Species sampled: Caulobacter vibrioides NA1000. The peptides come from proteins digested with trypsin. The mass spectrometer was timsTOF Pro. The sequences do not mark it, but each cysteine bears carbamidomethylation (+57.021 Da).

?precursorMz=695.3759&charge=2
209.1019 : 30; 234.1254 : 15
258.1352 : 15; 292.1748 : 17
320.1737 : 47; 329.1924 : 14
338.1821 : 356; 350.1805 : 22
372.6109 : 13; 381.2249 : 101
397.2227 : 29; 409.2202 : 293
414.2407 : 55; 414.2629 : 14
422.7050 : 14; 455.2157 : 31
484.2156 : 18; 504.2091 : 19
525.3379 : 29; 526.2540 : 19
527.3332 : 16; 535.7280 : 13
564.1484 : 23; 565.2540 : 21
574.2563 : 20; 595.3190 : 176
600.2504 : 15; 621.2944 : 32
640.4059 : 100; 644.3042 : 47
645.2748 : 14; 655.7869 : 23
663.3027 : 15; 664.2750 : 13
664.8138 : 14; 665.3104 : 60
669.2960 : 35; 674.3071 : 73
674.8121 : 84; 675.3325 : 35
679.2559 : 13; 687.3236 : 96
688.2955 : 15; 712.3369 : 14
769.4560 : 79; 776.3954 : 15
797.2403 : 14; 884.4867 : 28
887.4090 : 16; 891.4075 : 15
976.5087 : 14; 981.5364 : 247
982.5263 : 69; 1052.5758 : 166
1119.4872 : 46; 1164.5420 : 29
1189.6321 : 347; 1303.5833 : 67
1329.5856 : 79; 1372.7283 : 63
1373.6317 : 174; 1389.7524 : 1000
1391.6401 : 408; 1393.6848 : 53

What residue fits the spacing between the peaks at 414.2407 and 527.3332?
The step is 113.0925; leucine or isoleucine (L/I) has residue mass 113.0841 and matches it.

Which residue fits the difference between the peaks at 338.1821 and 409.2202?
Between the peaks lies a gap of 71.0381, matching alanine (A), for which the residue mass is 71.0371.

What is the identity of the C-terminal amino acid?
It is arginine (R).

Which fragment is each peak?
414.24 = y4; 527.33 = y5; 640.41 = y6; 769.46 = y7; 884.49 = y8; 981.54 = y9; 1052.58 = y10; 1189.63 = y11; 595.32 = y11(2+); 338.18 = b3; 409.22 = b4; 621.29 = b6; 976.51 = b9; 397.22 = y4-NH3; 320.17 = b3-H2O; 381.22 = a4; 1389.75 = precursor; 455.22 = internal-PDEL

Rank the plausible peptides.
SLHAPDELLPAAR (secure, 99%)

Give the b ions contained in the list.
b3, b4, b6 and b9.

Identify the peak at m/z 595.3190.
m/z 595.3190 corresponds to y11(2+), i.e. the last 11 residues (HAPDELLPAAR), charge 2+.

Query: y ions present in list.
y4, y5, y6, y7, y8, y9, y10 and y11.

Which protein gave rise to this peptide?
Enoyl-CoA hydratase (CCNA_00996, A0A0H3C8D1), residues 195 to 207.